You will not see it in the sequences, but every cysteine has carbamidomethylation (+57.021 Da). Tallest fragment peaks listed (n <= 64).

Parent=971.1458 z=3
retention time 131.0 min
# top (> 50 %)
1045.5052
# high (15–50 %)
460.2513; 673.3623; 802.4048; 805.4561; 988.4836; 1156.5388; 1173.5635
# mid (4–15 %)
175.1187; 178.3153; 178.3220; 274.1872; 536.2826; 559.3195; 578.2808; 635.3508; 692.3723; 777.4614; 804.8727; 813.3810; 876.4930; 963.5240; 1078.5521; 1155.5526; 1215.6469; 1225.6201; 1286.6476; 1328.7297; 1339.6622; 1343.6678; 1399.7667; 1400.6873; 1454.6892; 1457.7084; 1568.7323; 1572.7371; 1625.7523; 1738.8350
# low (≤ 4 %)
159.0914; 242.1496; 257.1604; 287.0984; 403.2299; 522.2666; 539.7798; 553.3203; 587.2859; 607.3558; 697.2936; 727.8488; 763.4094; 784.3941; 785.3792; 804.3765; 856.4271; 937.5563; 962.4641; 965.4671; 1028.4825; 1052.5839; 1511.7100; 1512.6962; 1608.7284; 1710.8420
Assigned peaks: 175.1187 y1 +R, 274.1872 y2 +V, 403.2299 y3 +E, 460.2513 y4 +G, 559.3195 y5 +V, 673.3623 y6 +N, 802.4048 y7 +E, 988.4836 y8 +W, 1045.5052 y9 +G, 1173.5635 y10 +Q, 587.2859 y10 2+, 1286.6476 y11 +L, 1343.6678 y12 +G, 1400.6873 y13 +G, 1457.7084 y14 +G, 1572.7371 y15 +D, 536.2826 b5, 635.3508 b6 +V, 692.3723 b7 +G, 805.4561 b8 +I, 876.4930 b9 +A, 963.5240 b10 +S, 1078.5521 b11 +D, 539.7798 b11 2+, 1225.6201 b12 +F, 1339.6622 b13 +N, 1454.6892 b14 +D, 727.8488 b14 2+, 1511.7100 b15 +G, 1568.7323 b16 +G, 1625.7523 b17 +G, 813.3810 b17 2+, 1738.8350 b18 +L, 962.4641 b20 2+ +QG, 257.1604 y2-NH3, 784.3941 y7-H2O, 785.3792 y7-NH3, 1028.4825 y9-NH3, 1155.5526 y10-H2O, 1156.5388 y10-NH3, 578.2808 y10-H2O 2+, 1608.7284 b17-NH3, 804.3765 b17-H2O 2+, 804.8727 b17-NH3 2+, 607.3558 a6, 777.4614 a8, 1710.8420 a18, 965.4671 prec-NH3 3+, 242.1496 int(LQ), 287.0984 int(NDG), 159.0914 immonium W
Peptide call: IGIDHVGIASDFNDGGGLQGWENVGEVR
Chance of being right: 0.70
Lower-ranked matches: IGIDHVGIASDFNDGGGIQGWENVGEVR (confidence 0.20)
The sequence fits with Ile and with Leu.
Measured neutral mass: 2910.416 Da

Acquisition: Experimental condition: organism: Homo sapiens; method: Orbitrap Fusion Lumos, trypsin digest, EThcD. The protease here was trypsin. The technique used to fragment the peptides was HCD.